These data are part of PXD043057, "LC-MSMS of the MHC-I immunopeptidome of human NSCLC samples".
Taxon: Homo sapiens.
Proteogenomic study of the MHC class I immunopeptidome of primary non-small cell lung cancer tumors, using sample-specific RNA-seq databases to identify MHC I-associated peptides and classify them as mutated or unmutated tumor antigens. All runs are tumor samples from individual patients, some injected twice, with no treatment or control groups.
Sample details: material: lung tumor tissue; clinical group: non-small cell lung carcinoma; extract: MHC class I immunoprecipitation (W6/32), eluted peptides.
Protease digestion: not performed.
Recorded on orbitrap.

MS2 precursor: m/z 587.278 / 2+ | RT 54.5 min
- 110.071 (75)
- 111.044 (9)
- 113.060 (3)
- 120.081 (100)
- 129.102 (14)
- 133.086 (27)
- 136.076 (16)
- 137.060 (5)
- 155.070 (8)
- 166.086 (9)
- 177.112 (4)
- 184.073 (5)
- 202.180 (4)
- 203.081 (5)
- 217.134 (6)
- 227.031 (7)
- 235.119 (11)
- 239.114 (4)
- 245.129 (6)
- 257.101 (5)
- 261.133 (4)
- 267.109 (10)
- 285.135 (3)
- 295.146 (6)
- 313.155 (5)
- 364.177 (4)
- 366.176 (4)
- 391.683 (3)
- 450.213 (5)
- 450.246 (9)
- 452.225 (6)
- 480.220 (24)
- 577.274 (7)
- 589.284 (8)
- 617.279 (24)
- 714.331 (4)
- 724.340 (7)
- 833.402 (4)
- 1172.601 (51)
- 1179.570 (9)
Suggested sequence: FPHEVNHFF
P(correct): 95%
Chemical formula: C58H72N14O13; Cleavages seen: 4 of 8; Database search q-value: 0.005; Source protein: Oxysterol-binding protein-related protein 3 (OSBPL3, Q9H4L5); Location: 155-163; Precursor neutral mass: 1172.541 Da; Order taken from the database: F1-P2, H3-N6
Interpreted peaks: 120.081 = imm. F | 110.071 = imm. H | 480.220 = internal HEVN | 235.119 = internal PH | 267.109 = internal HE | 166.086 = y1 | 724.340 = b6 | 577.274 = internal PHEVN | 217.134 = a2 | 245.129 = b2 | 295.146 = y2-H2O | 450.213 = y3 | 313.155 = y2 | 239.114 = internal HE-CO | 364.177 = b3-H2O | 366.176 = internal HEV | 714.331 = internal PHEVNH | 285.135 = internal HF